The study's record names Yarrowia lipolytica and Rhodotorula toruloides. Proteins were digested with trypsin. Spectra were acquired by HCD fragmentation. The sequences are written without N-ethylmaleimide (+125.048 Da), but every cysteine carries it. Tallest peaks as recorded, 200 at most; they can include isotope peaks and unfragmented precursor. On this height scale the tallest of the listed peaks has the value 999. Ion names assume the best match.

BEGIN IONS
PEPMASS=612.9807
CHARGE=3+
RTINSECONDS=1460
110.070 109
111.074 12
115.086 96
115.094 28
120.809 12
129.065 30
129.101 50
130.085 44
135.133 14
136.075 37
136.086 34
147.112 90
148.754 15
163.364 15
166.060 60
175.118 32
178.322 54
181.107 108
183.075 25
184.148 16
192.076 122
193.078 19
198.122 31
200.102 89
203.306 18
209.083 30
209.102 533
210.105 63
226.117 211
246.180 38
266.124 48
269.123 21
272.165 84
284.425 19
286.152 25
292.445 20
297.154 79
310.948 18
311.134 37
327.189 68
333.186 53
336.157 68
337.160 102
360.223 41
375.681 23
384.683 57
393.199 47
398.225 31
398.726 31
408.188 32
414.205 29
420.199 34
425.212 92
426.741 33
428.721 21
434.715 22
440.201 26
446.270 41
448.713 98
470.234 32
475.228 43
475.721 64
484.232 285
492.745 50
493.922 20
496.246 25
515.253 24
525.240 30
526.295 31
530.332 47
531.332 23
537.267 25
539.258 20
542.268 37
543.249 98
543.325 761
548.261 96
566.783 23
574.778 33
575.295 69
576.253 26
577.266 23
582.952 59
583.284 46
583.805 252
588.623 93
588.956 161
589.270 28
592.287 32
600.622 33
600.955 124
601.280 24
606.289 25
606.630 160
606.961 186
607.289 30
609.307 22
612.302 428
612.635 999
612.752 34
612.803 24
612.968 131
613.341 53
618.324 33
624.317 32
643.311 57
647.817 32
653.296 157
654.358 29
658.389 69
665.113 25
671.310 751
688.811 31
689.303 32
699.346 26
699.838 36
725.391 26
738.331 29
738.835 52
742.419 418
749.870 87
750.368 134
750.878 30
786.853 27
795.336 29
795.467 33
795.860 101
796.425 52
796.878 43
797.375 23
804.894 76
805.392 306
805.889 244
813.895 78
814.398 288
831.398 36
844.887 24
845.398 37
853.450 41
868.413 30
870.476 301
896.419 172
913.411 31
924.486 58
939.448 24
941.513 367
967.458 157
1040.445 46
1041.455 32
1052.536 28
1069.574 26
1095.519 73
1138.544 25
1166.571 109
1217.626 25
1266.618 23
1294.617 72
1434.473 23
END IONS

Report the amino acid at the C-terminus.
Arginine (R).

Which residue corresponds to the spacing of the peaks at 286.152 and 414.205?
For a gap of 128.053, the match is glutamine (Q), with residue mass 128.059.

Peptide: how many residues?
Residues: 16.

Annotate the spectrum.
175.118 y(1) +R, 333.186 y(3) +SA, 446.270 y(4) +L, 543.325 y(5) +P, 272.165 y(5)++, 742.419 y(7) +AQ, 870.476 y(8) +Q, 941.513 y(9) +A, 1069.574 y(10) +Q, 286.152 b(2) +ER, 414.205 b(3) +Q, 543.249 b(4) +E, 671.310 b(5) +Q, 336.157 b(5)++, 384.683 b(6)++ +P, 896.419 b(7) +Q, 448.713 b(7)++, 967.458 b(8) +A, 484.232 b(8)++, 1095.519 b(9) +Q, 548.261 b(9)++, 1294.617 b(11) +AQ, 647.817 b(11)++, 526.295 y(5)-NH3, 654.358 y(6)-NH3, 327.189 y(6)-H2O++, 725.391 y(7)-NH3, 853.450 y(8)-NH3, 426.741 y(8)-H2O++, 924.486 y(9)-NH3, 1052.536 y(10)-NH3, 575.295 y(11)-NH3++, 269.123 b(2)-NH3, 525.240 b(4)-H2O, 653.296 b(5)-H2O, 375.681 b(6)-H2O++, 440.201 b(7)-NH3++, 475.228 b(8)-H2O++, 475.721 b(8)-NH3++, 539.258 b(9)-H2O++, 574.778 b(10)-H2O++, 515.253 a(4), 643.311 a(5), 1266.618 a(11), 198.122 int(QP-CO), 200.102 int(QA), 226.117 int(QP), 297.154 int(PQA), 425.212 int(QPQA), 496.246 int(PQAQA), 542.268 int(RQEQ)

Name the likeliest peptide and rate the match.
1. ERQEQPQAQAQPLSAR - almost certain

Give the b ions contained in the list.
b2, b3, b4, b5, b6, b7, b8, b9 and b11.

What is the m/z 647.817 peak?
What appears at m/z 647.817 is b(11)++, namely the first 11 residues (ERQEQPQAQAQ), charge 2+.

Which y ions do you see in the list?
y1, y3, y4, y5, y7, y8, y9 and y10.

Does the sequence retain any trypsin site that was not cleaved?
The sequence shows 1: after R2.